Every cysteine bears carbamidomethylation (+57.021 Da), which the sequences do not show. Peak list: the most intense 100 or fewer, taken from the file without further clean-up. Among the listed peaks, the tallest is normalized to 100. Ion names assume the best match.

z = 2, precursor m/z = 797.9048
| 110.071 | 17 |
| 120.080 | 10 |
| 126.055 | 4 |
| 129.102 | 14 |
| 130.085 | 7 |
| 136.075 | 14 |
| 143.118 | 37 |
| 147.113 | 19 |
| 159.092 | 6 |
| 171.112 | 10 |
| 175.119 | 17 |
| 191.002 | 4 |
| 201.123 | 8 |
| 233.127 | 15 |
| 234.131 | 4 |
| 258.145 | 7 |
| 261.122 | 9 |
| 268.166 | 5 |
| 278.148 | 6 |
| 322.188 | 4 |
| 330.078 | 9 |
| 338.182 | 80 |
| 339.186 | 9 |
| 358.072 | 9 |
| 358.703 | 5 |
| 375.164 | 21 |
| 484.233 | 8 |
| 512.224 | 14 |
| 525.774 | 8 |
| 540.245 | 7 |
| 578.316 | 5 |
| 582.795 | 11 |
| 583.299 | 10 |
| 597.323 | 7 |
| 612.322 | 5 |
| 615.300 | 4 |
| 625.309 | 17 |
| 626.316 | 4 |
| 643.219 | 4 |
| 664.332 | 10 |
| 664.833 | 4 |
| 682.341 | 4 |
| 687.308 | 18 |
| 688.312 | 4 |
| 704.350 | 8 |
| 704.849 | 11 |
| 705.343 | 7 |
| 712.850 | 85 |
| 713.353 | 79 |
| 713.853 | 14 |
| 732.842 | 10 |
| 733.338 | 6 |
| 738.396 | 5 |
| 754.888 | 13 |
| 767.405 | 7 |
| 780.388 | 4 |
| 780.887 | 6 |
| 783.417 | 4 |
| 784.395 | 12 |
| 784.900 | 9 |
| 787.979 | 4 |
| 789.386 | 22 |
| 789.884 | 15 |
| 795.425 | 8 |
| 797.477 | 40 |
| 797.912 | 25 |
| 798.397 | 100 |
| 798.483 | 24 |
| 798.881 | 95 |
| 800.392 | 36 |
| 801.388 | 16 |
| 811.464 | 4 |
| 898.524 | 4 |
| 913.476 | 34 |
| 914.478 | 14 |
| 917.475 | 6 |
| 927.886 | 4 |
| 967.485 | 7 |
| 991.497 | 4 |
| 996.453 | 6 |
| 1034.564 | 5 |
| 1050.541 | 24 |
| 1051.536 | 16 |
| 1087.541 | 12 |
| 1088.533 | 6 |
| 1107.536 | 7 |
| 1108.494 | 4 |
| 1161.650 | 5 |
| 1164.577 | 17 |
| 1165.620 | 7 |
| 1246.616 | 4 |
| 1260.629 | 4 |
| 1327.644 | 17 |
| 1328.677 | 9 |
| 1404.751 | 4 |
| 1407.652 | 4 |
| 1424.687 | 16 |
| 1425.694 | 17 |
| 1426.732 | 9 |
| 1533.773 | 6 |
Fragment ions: y1 +R at 175.119, y2 +Y at 338.182, y4 +SD at 540.245, y5 +F at 687.308, y6 +L at 800.392, y7 +L at 913.476, y8 +H at 1050.541, y8^2+ at 525.774, y9 +N at 1164.577, y9^2+ at 582.795, y10 +Y at 1327.644, y10^2+ at 664.332, y11 +P at 1424.687, y11^2+ at 712.850, b2 +GI at 171.112, b3 +P at 268.166, b6 +YNH at 682.341, b7 +L at 795.425, y11-NH3 at 1407.652, y11-NH3^2+ at 704.350, a2 at 143.118, parent-NH3^2+ at 789.386, int(PY-CO) at 233.127, int(PY) at 261.122, int(PYN) at 375.164, int(PYNH) at 512.224, int(PYNHL) at 625.309, int(PYNHLL) at 738.396, Imm-H at 110.071, Imm-F at 120.080, Imm-Y at 136.075, int(PY-CO) 13C at 234.131, y2 13C at 339.186, y9^2+ 13C at 583.299, int(PYNHL) 13C at 626.316, y10^2+ 13C at 664.833, y5 13C at 688.312, y11-NH3^2+ 13C at 704.849, y11^2+ 13C at 713.353, y11^2+ 13C2 at 713.853, parent-NH3^2+ 13C at 789.884, y6 13C at 801.388, y7 13C at 914.478, y8 13C at 1051.536, y11 13C at 1425.694
Proposed peptide: GIPYNHLLFSDYR
How sure: high, 99%
Precursor error: +0.7 ppm; Cleavages seen: 10 of 12; Source protein: Protein HID1 (HID1, Q8IV36); Location: 265-277; Taxon: Homo sapiens; Order not fixed by the main ion series: G1-I2, S10-D11

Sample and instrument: The sample is from Homo sapiens. Tandem mass spectra were obtained by HCD.